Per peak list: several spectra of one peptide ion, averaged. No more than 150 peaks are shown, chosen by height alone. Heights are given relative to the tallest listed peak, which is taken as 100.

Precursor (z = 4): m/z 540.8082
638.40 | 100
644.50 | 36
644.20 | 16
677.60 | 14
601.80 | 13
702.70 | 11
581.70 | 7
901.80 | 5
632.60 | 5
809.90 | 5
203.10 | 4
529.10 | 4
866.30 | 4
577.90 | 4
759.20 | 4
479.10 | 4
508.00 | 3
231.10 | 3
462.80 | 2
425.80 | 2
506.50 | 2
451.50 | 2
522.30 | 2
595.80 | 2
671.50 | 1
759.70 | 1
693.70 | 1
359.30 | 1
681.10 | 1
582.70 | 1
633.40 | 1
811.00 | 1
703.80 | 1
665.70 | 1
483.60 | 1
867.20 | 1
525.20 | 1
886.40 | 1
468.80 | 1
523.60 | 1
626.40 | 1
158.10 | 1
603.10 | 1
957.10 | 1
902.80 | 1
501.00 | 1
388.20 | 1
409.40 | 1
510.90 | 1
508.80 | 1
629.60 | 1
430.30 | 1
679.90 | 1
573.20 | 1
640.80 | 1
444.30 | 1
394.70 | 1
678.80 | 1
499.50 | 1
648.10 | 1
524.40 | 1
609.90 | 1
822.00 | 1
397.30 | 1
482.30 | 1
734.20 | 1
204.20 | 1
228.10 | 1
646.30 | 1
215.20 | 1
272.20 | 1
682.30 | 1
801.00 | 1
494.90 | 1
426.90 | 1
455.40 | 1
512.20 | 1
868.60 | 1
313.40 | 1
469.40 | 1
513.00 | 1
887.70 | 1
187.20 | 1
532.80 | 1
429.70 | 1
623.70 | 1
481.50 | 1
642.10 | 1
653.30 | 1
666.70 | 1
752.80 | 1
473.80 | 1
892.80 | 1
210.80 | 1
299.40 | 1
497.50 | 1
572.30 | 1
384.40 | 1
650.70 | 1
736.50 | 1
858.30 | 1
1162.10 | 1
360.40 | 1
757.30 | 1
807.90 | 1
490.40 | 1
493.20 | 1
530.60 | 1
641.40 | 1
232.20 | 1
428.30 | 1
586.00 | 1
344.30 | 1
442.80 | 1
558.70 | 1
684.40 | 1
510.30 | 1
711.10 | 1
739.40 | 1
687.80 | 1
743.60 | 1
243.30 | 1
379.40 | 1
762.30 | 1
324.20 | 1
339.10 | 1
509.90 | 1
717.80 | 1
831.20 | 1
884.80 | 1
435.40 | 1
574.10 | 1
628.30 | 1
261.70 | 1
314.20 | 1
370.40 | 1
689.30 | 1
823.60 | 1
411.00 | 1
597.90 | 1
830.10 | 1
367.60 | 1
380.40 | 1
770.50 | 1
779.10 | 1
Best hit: MVQAITLEIFLNHKIHPR
Confidence: secure, 99%
Mods: none
Formula: C99H162N28O24S
Calculated monoisotopic mass: 2159.2037 Da
Bonds covered: 8 of 17
Fragment assignments: 644.20 b6 or y16 3+, 601.80 y15 3+, 702.70 y11 2+, 581.70 y9 2+, 901.80 y15 2+, 809.90 y13 2+, 203.10 a2, 866.30 y14 2+, 577.90 y14 3+, 759.20 y12 2+, 508.00 y8 2+, 231.10 b2

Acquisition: The biological source of the sample is Gallus gallus. Dissociation method: CID. Low-resolution MS/MS; allow 0.5 m/z on fragment masses.